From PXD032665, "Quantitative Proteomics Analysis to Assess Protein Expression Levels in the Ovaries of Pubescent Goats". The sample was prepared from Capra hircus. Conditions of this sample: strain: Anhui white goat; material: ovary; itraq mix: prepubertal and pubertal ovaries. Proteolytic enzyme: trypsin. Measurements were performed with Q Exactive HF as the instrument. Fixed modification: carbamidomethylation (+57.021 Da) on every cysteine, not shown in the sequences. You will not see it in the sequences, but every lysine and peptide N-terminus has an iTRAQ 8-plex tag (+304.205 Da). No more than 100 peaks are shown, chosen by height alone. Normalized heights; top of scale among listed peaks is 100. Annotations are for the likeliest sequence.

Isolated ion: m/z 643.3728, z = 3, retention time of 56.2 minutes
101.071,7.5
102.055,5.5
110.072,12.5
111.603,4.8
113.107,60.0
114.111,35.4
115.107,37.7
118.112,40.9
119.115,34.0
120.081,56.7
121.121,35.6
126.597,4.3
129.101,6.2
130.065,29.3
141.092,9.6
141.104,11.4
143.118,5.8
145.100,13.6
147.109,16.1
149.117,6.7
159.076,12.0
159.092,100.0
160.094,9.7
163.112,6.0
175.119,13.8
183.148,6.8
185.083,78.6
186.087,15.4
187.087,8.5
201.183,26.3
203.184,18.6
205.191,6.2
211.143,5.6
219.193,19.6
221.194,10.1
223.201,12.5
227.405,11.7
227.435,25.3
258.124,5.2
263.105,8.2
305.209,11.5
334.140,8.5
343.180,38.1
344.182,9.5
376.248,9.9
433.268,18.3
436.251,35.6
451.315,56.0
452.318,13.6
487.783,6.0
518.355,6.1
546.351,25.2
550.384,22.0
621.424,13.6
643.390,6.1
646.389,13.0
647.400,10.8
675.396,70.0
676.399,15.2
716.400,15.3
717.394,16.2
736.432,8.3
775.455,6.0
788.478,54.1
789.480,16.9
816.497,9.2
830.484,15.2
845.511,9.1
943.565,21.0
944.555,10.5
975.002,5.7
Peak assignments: 451.315 is y1 +K, 550.384 is y2 +V, 621.424 is y3 +A, 376.248 is b1 +A, 433.268 is b2 +G, 546.351 is b3 +I, 675.396 is b4 +E, 788.478 is b5 +L, 518.355 is a3, 647.400 is a4, 334.140 is internal-AFD, 102.055 is imm. E, 159.092 is imm. W, 305.209 is tag ion, 113.107 is tag reporter, 114.111 is tag reporter, 115.107 is tag reporter, 118.112 is tag reporter, 119.115 is tag reporter, 121.121 is tag reporter, 160.094 is imm. W isotope, 452.318 is y1 isotope, 676.399 is b4 isotope, 789.480 is b5 isotope
Likeliest peptide: AGIELWAFDAVK
Reliability: 99%
Formula: C77[13C]14H142N20[15N]2O23
Calculated monoisotopic mass: 1927.1029 Da
Intensity explained: 50%
Bond coverage: 8 of 11
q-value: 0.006
Stretches of unproven order: W6-D9